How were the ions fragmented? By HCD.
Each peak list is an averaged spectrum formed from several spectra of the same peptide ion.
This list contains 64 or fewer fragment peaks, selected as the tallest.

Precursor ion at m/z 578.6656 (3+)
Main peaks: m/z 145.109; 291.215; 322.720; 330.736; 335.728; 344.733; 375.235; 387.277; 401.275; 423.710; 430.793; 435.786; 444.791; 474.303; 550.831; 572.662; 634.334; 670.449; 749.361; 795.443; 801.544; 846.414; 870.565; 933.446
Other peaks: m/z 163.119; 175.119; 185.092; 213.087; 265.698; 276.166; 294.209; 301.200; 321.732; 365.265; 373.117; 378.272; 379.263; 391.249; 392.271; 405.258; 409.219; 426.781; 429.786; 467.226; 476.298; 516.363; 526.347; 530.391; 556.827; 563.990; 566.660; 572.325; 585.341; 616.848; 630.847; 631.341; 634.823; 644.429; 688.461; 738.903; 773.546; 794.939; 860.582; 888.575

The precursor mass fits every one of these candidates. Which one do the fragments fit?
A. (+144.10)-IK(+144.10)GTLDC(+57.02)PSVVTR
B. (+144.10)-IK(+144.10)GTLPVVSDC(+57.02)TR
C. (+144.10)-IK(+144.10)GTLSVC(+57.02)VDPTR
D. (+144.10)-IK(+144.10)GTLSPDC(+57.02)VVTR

(D)

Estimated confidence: 0.99
Annotation:
| m/z | ion |
|---|---|
| 145.109 | intact tag |
| 175.119 | y1 |
| 185.092 | internal SP |
| 213.087 | internal PD |
| 265.698 | b2^2 |
| 276.166 | y2 |
| 294.209 | b3^2 |
| 335.728 | b4-H2O^2 |
| 344.733 | b4^2 |
| 373.117 | internal PDC(+57.02) |
| 375.235 | y3 |
| 392.271 | b5-H2O^2 |
| 401.275 | b5^2 |
| 423.710 | y7^2 |
| 435.786 | b6-H2O^2 |
| 444.791 | b6^2 |
| 467.226 | y8^2 |
| 474.303 | y4 |
| 530.391 | b2 |
| 550.831 | b8^2 |
| 572.662 | precursor-H2O^3 |
| 630.847 | b9^2 |
| 631.341 | b9^2 iso1 |
| 634.334 | y5 |
| 670.449 | b4-H2O |
| 688.461 | b4 |
| 738.903 | y12^2 |
| 749.361 | y6 |
| 773.546 | a5 |
| 801.544 | b5 |
| 846.414 | y7 |
| 860.582 | a6 |
| 870.565 | b6-H2O |
| 888.575 | b6 |
| 933.446 | y8 |